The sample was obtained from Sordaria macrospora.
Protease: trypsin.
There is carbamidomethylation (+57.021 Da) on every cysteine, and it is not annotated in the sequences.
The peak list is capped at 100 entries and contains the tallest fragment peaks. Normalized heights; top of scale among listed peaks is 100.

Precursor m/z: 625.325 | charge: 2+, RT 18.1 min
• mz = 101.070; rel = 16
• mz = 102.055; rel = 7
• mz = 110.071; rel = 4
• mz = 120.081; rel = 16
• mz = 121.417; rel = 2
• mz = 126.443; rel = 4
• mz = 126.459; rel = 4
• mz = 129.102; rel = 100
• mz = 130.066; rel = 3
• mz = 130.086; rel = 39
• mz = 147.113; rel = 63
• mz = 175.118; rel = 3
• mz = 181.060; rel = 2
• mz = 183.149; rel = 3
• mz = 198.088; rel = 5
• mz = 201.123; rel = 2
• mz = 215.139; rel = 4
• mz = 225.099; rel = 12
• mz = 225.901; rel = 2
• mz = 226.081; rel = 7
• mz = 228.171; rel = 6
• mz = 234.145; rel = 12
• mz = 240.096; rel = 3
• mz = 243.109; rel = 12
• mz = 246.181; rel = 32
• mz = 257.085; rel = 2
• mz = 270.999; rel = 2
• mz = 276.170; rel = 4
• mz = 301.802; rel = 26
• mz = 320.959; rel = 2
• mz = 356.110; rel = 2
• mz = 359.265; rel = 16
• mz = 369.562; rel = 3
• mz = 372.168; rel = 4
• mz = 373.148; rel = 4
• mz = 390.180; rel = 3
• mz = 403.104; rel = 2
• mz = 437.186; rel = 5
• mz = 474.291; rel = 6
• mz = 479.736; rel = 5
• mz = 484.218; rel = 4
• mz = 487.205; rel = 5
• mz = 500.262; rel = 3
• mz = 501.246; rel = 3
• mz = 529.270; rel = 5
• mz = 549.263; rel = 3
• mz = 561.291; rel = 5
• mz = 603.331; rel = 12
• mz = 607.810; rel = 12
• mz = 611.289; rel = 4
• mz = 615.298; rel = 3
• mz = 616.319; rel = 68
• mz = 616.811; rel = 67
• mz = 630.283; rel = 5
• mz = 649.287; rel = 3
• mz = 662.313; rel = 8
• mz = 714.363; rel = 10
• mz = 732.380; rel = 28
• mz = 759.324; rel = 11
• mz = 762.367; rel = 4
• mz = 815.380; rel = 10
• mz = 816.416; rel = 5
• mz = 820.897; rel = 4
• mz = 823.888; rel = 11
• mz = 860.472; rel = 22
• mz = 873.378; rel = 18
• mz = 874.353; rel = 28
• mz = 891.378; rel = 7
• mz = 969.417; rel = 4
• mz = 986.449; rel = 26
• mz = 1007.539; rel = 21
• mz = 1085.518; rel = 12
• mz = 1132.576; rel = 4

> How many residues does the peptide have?
The peptide has 10 residues.

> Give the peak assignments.
y1 +K 147.113
y2 +V 246.181
y3 +I 359.265
y4 +D 474.291
y5 +E 603.331
y6 +E 732.380
y7 +K 860.472
y8 +F 1007.539
y9++ +N 561.291
b2 +QN 243.109
b3 +F 390.180
b7 891.378
y1-H2O 129.102
y1-NH3 130.086
y2-H2O 228.171
y6-H2O 714.363
b2-H2O 225.099
b2-NH3 226.081
b3-H2O 372.168
b3-NH3 373.148
b4-H2O 500.262
b4-NH3 501.246
b5-NH3 630.283
b6-NH3 759.324
b7-H2O 873.378
b7-NH3 874.353
b7-H2O++ 437.186
b8-H2O 986.449
b9-H2O 1085.518
a1 101.070
prec-H2O++ 616.319
prec-NH3++ 616.811
internal FK 276.170
internal EEDI 487.205
immonium E 102.055
immonium F 120.081

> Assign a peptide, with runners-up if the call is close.
QNFKEEDIVK (high, 99%)

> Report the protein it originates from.
Uncharacterized protein (SMACR_07978, A0A8S8ZTL5), residues 71 to 80.

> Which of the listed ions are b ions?
b2, b3 and b7.

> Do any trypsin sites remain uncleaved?
Uncut after K4; total 1.